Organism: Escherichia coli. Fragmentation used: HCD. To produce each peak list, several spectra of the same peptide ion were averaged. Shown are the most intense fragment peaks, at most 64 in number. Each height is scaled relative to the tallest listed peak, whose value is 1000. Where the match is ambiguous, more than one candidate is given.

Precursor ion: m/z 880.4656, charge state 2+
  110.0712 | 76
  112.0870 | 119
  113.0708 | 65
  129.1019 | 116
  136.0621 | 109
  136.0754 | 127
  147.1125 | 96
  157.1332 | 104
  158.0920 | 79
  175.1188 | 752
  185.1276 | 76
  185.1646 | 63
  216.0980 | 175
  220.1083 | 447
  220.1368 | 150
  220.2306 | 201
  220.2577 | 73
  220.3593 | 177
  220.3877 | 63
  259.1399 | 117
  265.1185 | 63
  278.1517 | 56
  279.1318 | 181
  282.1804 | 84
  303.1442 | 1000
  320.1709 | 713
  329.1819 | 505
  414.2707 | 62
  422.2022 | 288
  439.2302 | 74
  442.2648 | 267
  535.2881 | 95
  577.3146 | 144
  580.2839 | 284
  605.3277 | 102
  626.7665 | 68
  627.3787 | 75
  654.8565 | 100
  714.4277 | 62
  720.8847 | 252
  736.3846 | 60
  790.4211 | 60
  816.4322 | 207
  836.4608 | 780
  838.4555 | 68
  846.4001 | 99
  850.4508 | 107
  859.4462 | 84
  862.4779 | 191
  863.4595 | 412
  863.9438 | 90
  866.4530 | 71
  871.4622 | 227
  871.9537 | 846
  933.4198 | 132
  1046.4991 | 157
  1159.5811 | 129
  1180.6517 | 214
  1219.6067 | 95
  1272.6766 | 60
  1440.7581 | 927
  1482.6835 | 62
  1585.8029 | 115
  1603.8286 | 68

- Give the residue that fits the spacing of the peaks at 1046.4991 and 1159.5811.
  The distance between the peaks is 113.0820, which fits the residue mass of leucine or isoleucine (L/I), 113.0841.

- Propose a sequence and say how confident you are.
  YRPALILSHEQYNR (confidence 99%)

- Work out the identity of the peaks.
  - immonium H, 110.0712
- immonium R-NH3, 112.0870
- immonium Y, 136.0754
- AL-CO internal, 157.1332
- y1-NH3, 158.0920
- y1, 175.1188
- AL internal, 185.1276
- PAL internal, 282.1804
- b2-NH3, 303.1442
- b2, 320.1709
- y4, 580.2839
- b11++, 654.8565
- b6, 714.4277
- y12++, 720.8847
- b12++, 736.3846
- y13-NH3++, 790.4211
- y6, 846.4001
- parent-H2O++, 871.4622
- parent-NH3++, 871.9537
- y7, 933.4198
- y8, 1046.4991
- y9, 1159.5811
- b10, 1180.6517
- y10, 1272.6766
- y12, 1440.7581
- b13, 1585.8029

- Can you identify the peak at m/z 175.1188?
  Peak m/z 175.1188 -> y1: the last residue (R), charge 1+.

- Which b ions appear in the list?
  b2, b6, b10, b11, b12 and b13.